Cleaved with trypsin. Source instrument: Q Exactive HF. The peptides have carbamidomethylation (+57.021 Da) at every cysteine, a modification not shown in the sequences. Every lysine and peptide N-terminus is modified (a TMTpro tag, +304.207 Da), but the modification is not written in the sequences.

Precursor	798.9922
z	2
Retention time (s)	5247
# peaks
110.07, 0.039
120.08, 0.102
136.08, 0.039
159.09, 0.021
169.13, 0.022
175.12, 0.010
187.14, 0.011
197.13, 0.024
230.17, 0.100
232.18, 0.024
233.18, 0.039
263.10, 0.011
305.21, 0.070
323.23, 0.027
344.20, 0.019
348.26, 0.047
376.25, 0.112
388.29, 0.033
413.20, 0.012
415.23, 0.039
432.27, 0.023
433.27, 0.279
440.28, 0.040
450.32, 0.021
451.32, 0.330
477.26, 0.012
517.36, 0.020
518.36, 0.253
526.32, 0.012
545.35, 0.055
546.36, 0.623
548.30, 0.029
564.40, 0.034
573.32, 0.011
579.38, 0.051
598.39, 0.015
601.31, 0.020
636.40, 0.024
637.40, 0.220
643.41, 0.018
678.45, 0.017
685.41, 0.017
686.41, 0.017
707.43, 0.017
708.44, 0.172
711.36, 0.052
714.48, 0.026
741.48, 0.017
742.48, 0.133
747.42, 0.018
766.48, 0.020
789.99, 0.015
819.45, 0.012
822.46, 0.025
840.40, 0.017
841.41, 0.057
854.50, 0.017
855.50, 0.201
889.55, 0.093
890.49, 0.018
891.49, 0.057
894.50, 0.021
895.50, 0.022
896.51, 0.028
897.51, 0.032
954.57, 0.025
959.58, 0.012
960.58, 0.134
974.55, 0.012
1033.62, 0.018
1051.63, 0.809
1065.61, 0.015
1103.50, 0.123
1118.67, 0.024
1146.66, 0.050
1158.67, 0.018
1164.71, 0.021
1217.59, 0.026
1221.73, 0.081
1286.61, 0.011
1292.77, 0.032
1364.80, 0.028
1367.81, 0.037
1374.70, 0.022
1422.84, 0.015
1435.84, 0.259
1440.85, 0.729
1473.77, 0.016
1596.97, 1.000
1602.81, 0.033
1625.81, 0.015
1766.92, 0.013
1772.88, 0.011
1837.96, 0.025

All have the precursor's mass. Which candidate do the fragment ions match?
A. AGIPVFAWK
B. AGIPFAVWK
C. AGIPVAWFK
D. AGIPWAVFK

A (AGIPVFAWK). How many b and y ions does each candidate match? 17 for A, 13 for B, 14 for C and 12 for D.

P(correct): 99%
What each peak is: 120.08 (Imm-F); 159.09 (Imm-W); 169.13 (int(PV-CO)); 197.13 (int(PV)); 305.21 (intact tag); 344.20 (int(PVF)); 348.26 (a1); 376.25 (b1); 415.23 (int(PVFA)); 433.27 (b2); 451.32 (y1); 518.36 (a3); 526.32 (y6++); 546.36 (b3); 601.31 (int(PVFAW)); 637.40 (y2); 643.41 (b4); 708.44 (y3); 714.48 (a5); 742.48 (b5); 789.99 (precursor-H2O++); 855.50 (y4); 889.55 (b6); 954.57 (y5); 960.58 (b7); 1051.63 (y6); 1118.67 (a8); 1146.66 (b8); 1164.71 (y7); 1221.73 (y8); 1596.97 (precursor)